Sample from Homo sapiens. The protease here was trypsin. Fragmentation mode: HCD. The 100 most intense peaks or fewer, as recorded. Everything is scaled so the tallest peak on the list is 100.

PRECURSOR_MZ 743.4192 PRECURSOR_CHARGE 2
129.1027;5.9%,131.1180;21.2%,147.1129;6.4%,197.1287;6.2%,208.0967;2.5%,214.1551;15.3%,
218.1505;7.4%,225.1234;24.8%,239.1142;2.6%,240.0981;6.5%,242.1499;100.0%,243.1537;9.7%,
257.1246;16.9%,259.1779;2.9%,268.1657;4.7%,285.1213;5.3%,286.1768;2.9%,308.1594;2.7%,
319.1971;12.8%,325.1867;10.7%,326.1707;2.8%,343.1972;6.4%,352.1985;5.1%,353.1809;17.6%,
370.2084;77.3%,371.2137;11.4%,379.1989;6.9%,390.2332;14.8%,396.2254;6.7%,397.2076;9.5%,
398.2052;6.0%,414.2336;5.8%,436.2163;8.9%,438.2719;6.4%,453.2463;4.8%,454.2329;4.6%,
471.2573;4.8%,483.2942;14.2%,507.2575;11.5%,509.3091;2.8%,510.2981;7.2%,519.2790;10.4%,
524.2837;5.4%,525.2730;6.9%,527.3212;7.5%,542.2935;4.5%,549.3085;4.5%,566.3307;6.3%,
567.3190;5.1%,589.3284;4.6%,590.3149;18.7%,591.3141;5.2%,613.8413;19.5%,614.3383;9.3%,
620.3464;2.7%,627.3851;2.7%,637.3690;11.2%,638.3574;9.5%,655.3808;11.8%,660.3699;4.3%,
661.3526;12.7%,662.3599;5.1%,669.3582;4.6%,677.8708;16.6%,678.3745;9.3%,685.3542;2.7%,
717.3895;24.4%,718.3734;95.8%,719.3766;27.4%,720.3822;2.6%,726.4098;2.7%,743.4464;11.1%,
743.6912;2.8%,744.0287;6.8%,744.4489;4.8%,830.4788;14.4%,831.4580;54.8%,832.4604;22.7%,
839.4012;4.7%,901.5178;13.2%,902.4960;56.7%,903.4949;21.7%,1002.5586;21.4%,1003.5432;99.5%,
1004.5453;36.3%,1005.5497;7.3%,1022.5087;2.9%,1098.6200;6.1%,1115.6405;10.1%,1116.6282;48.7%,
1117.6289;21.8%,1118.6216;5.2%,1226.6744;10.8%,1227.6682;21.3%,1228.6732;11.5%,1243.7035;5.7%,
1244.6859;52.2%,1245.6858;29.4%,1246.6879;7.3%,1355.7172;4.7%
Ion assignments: 147.1129 y1 +K, 218.1505 y2 +A, 319.1971 y3 +T, 390.2332 y4 +A, 519.2790 y5 +Q[Deamidated], 590.3149 y6 +A, 661.3526 y7 +A, 718.3734 y8 +G, 831.4580 y9 +L, 902.4960 y10 +A, 1003.5432 y11 +T, 1116.6282 y12 +L, 1244.6859 y13 +Q, 242.1499 b2 +IQ, 370.2084 b3 +Q, 483.2942 b4 +L, 655.3808 b6 +TA, 129.1027 y1-H2O, 1098.6200 y12-H2O, 1226.6744 y13-H2O, 1227.6682 y13-NH3, 613.8413 y13-H2O^2, 1355.7172 y14-NH3, 677.8708 y14-H2O^2, 225.1234 b2-NH3, 352.1985 b3-H2O, 353.1809 b3-NH3, 566.3307 b5-H2O, 567.3190 b5-NH3, 637.3690 b6-H2O, 638.3574 b6-NH3, 214.1551 a2, 627.3851 a6, 257.1246 internal QQ, 268.1657 internal LTA-H2O, 286.1768 internal LTA, 325.1867 internal QLT-H2O, 343.1972 internal QLT, 414.2336 internal QLTA, 471.2573 internal QQLT, 243.1537 b2 iso1, 371.2137 b3 iso1, 591.3141 y6 iso1, 614.3383 y13-H2O^2 iso1, 662.3599 y7 iso1, 678.3745 y14-H2O^2 iso1, 719.3766 y8 iso1, 720.3822 y8 iso2, 832.4604 y9 iso1, 903.4949 y10 iso1, 1004.5453 y11 iso1, 1005.5497 y11 iso2, 1117.6289 y12 iso1, 1228.6732 y13-NH3 iso1, 1245.6858 y13 iso1, 1246.6879 y13 iso2
Rank 1: IQQLTALGAAQ[Deamidated]ATAK (confident)
Modifications: deamidation on Q11; Chemical formula: C64H112N18O22; Precursor error: +2.7 ppm; Share of listed intensity explained: 79%; Cleavages seen: 13 of 14; Protein match: Prefoldin subunit 5 (PFDN5, Q99471); Position in protein: 139-153; Taxon: Homo sapiens; Residues whose order the peaks leave open: I1-Q2